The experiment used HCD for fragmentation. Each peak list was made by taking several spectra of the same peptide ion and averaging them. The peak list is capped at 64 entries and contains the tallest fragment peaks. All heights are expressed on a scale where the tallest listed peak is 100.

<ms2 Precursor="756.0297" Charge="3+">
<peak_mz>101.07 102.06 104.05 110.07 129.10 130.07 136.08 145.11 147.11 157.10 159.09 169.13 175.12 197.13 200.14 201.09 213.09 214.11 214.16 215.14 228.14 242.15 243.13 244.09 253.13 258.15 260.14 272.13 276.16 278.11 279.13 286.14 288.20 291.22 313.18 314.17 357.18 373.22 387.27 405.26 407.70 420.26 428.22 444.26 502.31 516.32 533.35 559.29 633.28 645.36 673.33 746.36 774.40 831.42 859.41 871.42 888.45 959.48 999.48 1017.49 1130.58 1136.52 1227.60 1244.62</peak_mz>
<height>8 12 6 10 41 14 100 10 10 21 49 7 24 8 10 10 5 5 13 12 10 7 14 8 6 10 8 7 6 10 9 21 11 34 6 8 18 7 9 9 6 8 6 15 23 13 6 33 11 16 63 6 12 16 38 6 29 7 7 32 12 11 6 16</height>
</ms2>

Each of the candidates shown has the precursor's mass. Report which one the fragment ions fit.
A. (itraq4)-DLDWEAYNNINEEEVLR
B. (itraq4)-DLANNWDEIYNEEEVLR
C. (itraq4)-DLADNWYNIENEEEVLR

Choice C ((itraq4)-DLADNWYNIENEEEVLR). The number of matched b and y ions is 9 for A, 10 for B and 17 for C.

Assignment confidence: very strong, 99%
Interpreted peaks: 175.12 -> y1+, 288.20 -> y2+, 387.27 -> y3+, 516.32 -> y4+, 645.36 -> y5+, 774.40 -> y6+, 888.45 -> y7+, 1017.49 -> y8+, 1130.58 -> y9+, 1244.62 -> y10+, 260.14 -> b1+, 373.22 -> b2+, 444.26 -> b3+, 559.29 -> b4+, 673.33 -> b5+, 859.41 -> b6+, 1136.52 -> b8+, 871.42 -> y7-NH3+, 999.48 -> y8-H2O+, 1227.60 -> y10-NH3+, 831.42 -> a6+, 200.14 -> int NI-CO, 215.14 -> int IE-CO, 228.14 -> int NI, 243.13 -> int IE, 244.09 -> int EN, 278.11 -> int YN, 357.18 -> int NIE, 102.06 -> E immonium, 136.08 -> Y immonium, 159.09 -> W immonium, 145.11 -> intact tag